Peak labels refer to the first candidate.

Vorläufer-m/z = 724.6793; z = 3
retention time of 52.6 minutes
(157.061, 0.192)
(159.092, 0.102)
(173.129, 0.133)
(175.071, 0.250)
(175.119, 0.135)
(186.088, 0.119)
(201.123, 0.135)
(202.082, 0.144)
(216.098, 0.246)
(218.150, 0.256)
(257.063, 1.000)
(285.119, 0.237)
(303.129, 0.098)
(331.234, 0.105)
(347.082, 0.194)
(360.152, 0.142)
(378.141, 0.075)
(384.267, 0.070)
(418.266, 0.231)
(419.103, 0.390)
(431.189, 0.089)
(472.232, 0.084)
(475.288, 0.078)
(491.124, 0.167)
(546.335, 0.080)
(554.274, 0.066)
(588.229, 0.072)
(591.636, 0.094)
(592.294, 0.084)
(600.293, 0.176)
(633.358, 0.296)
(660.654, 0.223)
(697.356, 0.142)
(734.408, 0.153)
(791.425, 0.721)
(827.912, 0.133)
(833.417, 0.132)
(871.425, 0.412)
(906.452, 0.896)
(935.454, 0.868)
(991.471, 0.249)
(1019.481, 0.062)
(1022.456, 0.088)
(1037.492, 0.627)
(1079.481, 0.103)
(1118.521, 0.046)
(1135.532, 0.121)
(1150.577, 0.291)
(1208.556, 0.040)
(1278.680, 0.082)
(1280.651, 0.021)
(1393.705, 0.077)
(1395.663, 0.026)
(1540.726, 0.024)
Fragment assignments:
ion	m/z
y2	218.150
y3	331.234
y4	418.266
y6	633.358
y7	734.408
y8	791.425
y9	906.452
y10	1037.492
y11	1150.577
y12	1278.680
y13	1393.705
y13 2+	697.356
y15 2+	827.912
y16 2+	871.425
y18 2+	935.454
b2	175.071
b3	303.129
b4	360.152
b5	431.189
b10	1022.456
b11	1135.532
y2-NH3	201.123
y10-H2O	1019.481
b2-H2O	157.061
b3-H2O	285.119
b11-NH3	1118.521
int QG	186.088
int SN	202.082
int SQ	216.098
Peptide: SSQGASNFDKLMDGTSQSLAK - confident
Molecular formula: C89H146N26O35S | Precursor error: -0.2 ppm | Explained intensity: 66% | Bonds covered: 16 of 20 | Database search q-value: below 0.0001 | Taxon: Mus musculus | Observed mass: 2171.016 Da

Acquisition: Organism of origin: Mus musculus. Conditions of this sample: material: nuclear extract; extract: GFP-trap immunoprecipitate. The proteins underwent trypsin digestion. Data were collected with HCD fragmentation on Q Exactive HF-X.